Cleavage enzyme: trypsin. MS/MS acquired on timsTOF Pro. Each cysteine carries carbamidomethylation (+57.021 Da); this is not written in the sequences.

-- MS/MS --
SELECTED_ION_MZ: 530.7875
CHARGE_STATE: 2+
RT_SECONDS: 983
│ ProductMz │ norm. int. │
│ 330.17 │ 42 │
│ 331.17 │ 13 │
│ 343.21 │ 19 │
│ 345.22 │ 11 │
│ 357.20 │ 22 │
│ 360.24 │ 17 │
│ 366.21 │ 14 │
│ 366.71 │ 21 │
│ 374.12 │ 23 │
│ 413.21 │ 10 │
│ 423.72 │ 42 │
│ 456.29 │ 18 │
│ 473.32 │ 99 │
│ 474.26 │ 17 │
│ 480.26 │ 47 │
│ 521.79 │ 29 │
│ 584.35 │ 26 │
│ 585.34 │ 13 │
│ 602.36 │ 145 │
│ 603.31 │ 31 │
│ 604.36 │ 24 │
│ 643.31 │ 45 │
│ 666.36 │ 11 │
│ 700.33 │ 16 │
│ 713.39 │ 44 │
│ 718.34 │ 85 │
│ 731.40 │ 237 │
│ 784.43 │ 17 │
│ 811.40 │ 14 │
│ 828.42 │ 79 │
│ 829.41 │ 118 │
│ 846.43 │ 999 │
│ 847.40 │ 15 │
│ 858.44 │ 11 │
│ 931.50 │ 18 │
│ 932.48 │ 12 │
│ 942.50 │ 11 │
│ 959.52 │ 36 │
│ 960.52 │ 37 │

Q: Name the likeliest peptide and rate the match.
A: TIDEELRGK
Match probability: 99%

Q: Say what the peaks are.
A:
  330.17 b3
  343.21 y3-NH3
  357.20 y6-H2O²⁺
  360.24 y3
  366.21 y6²⁺
  374.12 int. DEE
  423.72 y7²⁺
  456.29 y4-NH3
  473.32 y4
  480.26 y8²⁺
  584.35 y5-H2O
  585.34 y5-NH3
  602.36 y5
  713.39 y6-H2O
  731.40 y6
  828.42 y7-H2O
  829.41 y7-NH3
  846.43 y7
  942.50 y8-NH3
  959.52 y8
  960.52 y8 M+1

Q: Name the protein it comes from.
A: Myosin heavy chain (EDS130_LOCUS32064, A0A815FLX4, Adineta ricciae), residues 1317 to 1325; the same sequence is also encoded elsewhere (other genes: 2).

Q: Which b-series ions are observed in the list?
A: b3.

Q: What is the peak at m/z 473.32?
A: m/z 473.32 = y4; the last 4 residues (LRGK), charge 1+.

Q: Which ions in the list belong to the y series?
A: y3, y4, y5, y6, y7 and y8.